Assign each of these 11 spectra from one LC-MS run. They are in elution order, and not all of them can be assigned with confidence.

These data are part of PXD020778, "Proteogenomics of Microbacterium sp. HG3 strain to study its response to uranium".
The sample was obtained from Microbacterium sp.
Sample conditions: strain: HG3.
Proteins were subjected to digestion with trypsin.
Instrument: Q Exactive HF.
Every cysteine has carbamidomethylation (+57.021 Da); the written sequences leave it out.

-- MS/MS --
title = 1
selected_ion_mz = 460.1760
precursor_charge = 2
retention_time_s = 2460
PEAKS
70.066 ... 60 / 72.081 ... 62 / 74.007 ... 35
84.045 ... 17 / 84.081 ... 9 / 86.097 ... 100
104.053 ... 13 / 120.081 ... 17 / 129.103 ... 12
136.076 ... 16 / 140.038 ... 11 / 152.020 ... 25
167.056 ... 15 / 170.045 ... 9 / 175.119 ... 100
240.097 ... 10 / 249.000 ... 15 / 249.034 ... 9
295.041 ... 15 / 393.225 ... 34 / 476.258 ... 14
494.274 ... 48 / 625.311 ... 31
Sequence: unidentified

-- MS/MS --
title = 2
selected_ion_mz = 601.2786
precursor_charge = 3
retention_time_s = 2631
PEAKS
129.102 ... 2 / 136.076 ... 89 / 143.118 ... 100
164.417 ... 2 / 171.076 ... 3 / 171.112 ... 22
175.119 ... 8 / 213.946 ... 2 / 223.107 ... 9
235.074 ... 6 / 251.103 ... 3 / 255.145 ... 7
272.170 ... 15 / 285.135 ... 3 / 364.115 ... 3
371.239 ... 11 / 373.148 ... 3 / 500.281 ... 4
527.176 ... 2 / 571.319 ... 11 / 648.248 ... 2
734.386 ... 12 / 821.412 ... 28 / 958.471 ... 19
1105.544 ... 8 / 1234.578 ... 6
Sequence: AVYSM[+15.9949]EFHSYAEVPR
Confidence in the match: confident, 99%
Chemical formula: C81H116N20O25S; Error: -0.1 ppm; Intensity explained: 96%; Protein: Elongation factor G (fusA, A0A4Y4B0X9); Order not fixed by the main ion series: A1-V2, Y3-M5
Annotation:
imm(Y)	136.08
a2	143.12
b2	171.11
y1	175.12
int YS-CO	223.11
int SM[+15.9949]	235.07
int YS	251.10
y2-NH3	255.15
y2	272.17
int FH	285.14
int SM[+15.9949]E	364.12
y3	371.24
y4	500.28
int YSM[+15.9949]E	527.18
y5	571.32
y6	734.39
y7	821.41
y8	958.47
y9	1105.54
y10	1234.58

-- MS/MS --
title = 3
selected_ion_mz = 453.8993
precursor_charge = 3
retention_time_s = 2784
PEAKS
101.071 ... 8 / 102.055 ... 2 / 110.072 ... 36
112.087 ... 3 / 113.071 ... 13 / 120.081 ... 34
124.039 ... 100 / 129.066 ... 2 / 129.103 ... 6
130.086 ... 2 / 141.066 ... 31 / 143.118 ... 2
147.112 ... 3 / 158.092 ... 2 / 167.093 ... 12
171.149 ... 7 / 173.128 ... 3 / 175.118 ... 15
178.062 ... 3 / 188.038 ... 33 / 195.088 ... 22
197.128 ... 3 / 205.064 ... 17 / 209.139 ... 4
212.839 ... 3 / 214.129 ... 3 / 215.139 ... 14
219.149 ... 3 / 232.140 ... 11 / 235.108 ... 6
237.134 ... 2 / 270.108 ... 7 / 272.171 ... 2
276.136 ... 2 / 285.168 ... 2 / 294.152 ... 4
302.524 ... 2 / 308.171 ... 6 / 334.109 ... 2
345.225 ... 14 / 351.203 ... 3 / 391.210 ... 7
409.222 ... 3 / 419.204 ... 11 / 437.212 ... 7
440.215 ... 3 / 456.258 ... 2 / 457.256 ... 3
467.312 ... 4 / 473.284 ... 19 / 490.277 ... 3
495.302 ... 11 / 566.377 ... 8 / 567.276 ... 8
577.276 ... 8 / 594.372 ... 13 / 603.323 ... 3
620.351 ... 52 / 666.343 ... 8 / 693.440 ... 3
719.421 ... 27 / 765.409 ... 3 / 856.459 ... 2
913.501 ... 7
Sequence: GM[+15.9949]EIGHVFQLGR
Confidence in the match: confident, 99%
Chemical formula: C59H94N18O17S; Error: -0.3 ppm; Intensity explained: 48%; Order not fixed by the main ion series: G1-M2, G5-H6
Annotation:
imm(Q)	101.07
imm(E)	102.06
imm(H)	110.07
imm(R-NH3)	112.09
imm(F)	120.08
b2-CH4SO	141.07
y1-NH3	158.09
y1	175.12
b2	205.06
y2-H2O	214.13
y2	232.14
b3-CH4SO	270.11
int IGH	308.17
b3	334.11
y3	345.23
int EIGH	437.21
b5-CH4SO	440.22
y4-NH3	456.26
y8(2+)	457.26
y4	473.28
b6-CH4SO	577.28
y5-NH3	603.32
y5	620.35
y6	719.42
y8	913.50

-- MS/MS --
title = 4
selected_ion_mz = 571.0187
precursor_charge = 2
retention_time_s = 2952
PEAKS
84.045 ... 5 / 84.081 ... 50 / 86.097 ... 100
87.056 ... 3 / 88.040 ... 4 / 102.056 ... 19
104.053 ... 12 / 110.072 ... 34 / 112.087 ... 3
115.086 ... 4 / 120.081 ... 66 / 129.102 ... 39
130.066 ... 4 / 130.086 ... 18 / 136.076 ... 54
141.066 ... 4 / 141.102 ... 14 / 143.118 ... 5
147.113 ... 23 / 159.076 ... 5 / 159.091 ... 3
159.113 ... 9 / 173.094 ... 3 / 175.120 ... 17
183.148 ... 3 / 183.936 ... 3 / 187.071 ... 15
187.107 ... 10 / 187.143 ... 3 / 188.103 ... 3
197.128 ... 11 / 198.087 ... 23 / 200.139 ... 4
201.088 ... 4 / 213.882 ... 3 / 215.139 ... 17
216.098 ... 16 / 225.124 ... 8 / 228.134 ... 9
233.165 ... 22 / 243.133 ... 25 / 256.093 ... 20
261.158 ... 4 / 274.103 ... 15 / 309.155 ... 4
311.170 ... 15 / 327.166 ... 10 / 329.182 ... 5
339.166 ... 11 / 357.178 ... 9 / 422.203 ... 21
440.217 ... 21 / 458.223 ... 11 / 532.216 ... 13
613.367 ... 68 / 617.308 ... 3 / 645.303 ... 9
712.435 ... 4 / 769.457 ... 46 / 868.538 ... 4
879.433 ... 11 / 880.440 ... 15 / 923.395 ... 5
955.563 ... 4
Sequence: no confident match

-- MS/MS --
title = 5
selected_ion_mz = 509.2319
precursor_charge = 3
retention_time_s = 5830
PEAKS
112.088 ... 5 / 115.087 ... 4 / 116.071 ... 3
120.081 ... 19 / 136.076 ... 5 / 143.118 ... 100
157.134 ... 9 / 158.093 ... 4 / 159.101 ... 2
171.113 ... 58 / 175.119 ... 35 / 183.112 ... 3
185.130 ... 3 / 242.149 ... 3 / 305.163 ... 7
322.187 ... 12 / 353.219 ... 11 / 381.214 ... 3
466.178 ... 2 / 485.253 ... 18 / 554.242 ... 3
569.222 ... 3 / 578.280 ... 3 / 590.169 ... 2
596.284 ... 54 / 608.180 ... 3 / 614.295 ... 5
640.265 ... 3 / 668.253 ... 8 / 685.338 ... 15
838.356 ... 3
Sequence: not identified

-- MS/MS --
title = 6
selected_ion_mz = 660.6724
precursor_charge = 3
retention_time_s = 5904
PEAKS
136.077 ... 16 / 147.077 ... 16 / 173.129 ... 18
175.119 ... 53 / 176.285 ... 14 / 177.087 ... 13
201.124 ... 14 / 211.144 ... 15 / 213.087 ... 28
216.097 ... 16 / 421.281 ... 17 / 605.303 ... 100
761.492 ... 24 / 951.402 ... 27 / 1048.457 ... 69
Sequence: GNPPLLINLPDACPFADR
Confidence in the match: tentative, 60%
Annotation:
y1	175.12
int PL	211.14
int PD	213.09
int PPLL	421.28
y5	605.30
y8	951.40
y9	1048.46

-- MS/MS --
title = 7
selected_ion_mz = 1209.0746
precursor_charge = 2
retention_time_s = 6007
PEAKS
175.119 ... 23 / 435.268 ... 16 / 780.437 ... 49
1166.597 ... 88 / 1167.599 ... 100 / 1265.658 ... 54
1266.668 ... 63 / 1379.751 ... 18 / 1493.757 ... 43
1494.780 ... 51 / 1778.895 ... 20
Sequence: MYSEEGNLDIVGNNTPTFFLR
Confidence in the match: fairly confident, 90%
Chemical formula: C107H161N27O35S; Error: -0.9 ppm; Intensity explained: 83%; Order not fixed by the main ion series: M1-L8, D9-I10, G12-T15, P16-F18, F19-L20
Annotation:
y1	175.12
y3	435.27
y6	780.44
y10	1166.60
y10 isotope	1167.60
y11	1265.66
y11 isotope	1266.67
y13	1493.76

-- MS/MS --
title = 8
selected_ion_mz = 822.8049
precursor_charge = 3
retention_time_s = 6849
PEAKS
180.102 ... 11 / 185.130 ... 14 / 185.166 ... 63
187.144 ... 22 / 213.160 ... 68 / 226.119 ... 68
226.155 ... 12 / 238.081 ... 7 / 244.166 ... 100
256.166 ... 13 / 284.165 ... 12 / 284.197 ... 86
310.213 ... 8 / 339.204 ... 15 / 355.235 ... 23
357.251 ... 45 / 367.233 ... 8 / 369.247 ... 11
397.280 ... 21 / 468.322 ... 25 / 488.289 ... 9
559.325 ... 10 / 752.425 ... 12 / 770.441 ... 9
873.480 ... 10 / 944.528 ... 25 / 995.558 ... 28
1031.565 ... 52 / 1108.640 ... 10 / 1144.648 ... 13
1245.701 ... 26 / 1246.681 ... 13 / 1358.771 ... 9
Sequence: LVALAGTGSPQILTLSANSLAMLPK
Confidence in the match: confident, 99%
Chemical formula: C110H192N28O33S; Error: +0.1 ppm; Intensity explained: 89%; Order not fixed by the main ion series: L1-V2, G6-S9, P10-Q11, N18-L20, P24-K25
Annotation:
int AL	185.13
a2	185.17
b2	213.16
int PQ	226.12
y2-H2O	226.16
y2	244.17
int ALA	256.17
b3	284.20
int PQI	339.20
int QIL	355.24
y3	357.25
b4	397.28
b5	468.32
y4	488.29
y5	559.33
b9-H2O	752.43
b9	770.44
y8	873.48
y9	944.53
b11	995.56
y10	1031.57
b12	1108.64
y11	1144.65
y12	1245.70
y13	1358.77

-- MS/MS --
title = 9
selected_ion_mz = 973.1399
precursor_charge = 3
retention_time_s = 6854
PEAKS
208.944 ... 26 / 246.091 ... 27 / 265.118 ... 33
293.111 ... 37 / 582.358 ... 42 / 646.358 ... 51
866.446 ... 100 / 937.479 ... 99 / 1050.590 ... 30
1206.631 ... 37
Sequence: EYIGSIDAGFQDAMNVGVLAGYPM[+15.9949]VGVK
Confidence in the match: tentative, 60%
Annotation:
int MN	246.09
a2	265.12
b2	293.11
y6-CH4SO	582.36
y6	646.36
y8	866.45
y9	937.48
y12	1206.63

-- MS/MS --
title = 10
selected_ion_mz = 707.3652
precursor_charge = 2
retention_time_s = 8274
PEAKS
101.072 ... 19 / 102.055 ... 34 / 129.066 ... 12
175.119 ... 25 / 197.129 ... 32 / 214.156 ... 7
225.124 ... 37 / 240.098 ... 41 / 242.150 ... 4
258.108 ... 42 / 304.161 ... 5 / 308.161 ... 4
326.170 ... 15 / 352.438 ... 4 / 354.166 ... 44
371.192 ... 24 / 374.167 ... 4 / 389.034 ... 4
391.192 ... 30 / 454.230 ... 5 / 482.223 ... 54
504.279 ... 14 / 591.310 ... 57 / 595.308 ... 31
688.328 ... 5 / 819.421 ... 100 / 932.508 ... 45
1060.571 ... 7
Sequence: [-17.0265]-QLEQLLDSLSER
Confidence in the match: confident, 99%
Chemical formula: C60H100N16O23; Error: +0.8 ppm; Intensity explained: 97%; Protein: RNA polymerase sigma factor (NMQ05_08380, A0ACD4BAZ8); Order not fixed by the main ion series: Q1-L2, L6-D7
Annotation:
imm(Q)	101.07
imm(E)	102.06
y1	175.12
a2	197.13
int QL-CO	214.16
b2	225.12
int EQ-H2O	240.10
int QL	242.15
int EQ	258.11
y2	304.16
a3	326.17
b3	354.17
int LEQ	371.19
y3-NH3	374.17
y3	391.19
a4	454.23
b4	482.22
y4	504.28
y5	591.31
b5	595.31
y6-H2O	688.33
y7	819.42
y8	932.51
y9	1060.57

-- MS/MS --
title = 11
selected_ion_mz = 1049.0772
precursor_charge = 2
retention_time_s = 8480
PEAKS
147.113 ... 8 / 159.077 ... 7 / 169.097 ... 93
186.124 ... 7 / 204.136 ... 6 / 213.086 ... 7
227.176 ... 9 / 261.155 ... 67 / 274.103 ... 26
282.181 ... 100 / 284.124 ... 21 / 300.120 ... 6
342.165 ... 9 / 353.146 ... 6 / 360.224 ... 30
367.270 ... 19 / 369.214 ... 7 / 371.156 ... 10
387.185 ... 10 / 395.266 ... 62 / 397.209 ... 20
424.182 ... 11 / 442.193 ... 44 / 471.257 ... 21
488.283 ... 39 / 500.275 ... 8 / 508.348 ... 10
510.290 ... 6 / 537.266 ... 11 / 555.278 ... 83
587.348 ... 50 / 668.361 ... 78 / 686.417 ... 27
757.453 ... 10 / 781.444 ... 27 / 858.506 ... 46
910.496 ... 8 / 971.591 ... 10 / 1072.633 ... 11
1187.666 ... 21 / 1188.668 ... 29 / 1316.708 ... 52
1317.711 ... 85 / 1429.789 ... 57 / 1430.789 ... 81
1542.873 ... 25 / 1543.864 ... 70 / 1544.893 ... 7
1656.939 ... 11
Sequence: SADPALLIEDTITAVVQVGGK
Confidence in the match: confident, 99%
Chemical formula: C92H157N23O32; Error: +1.6 ppm; Intensity explained: 84%; Order not fixed by the main ion series: S1-A2
Annotation:
y1	147.11
b2	159.08
int PA	169.10
y2-H2O	186.12
y2	204.14
int DP	213.09
int LL	227.18
y3	261.16
b3	274.10
int PAL	282.18
int ADP	284.12
b4-H2O	353.15
y4	360.22
b4	371.16
int PALL	395.27
int DPAL	397.21
b5-H2O	424.18
b5	442.19
y5-NH3	471.26
y5	488.28
int PALLI	508.35
b6-H2O	537.27
b6	555.28
y6	587.35
b7	668.36
y7	686.42
y8	757.45
b8	781.44
y9	858.51
b9	910.50
y10	971.59
y11	1072.63
y12	1187.67
y12 isotope	1188.67
y13	1316.71
y14	1429.79
y14 isotope	1430.79
y15	1542.87